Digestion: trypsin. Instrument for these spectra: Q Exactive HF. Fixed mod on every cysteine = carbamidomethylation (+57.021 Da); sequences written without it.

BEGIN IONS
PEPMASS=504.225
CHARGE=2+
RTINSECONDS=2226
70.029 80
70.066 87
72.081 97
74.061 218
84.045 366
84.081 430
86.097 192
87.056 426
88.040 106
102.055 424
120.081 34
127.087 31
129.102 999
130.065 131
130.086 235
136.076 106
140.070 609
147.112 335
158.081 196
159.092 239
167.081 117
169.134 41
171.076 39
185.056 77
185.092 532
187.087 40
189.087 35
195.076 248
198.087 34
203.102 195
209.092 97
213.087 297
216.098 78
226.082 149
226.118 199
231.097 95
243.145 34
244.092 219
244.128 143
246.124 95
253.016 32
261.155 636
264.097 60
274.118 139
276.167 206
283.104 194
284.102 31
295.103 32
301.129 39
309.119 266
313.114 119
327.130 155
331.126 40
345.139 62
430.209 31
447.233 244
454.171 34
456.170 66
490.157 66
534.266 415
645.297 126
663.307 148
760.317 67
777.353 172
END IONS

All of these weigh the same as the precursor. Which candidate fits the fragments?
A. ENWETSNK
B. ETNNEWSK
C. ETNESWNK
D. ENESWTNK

C, ETNESWNK. Counting the matched b and y ions gives 3 for A, 5 for B, 8 for C and 3 for D.

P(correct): 99%
Peak identities: immonium T 74.061; immonium E-H2O 84.045; immonium K-NH3 84.081; immonium N 87.056; a(1) 102.055; y(1)-H2O 129.102; y(1)-NH3 130.086; y(1) 147.112; immonium W 159.092; a(2) 203.102; b(2)-H2O 213.087; b(2) 231.097; y(2)-H2O 243.145; y(2)-NH3 244.128; y(2) 261.155; internal NES-H2O 313.114; b(3)-H2O 327.130; internal NES 331.126; b(3) 345.139; y(3)-NH3 430.209; y(3) 447.233; b(4)-H2O 456.170; y(4) 534.266; y(5)-H2O 645.297; y(5) 663.307; y(6)-NH3 760.317; y(6) 777.353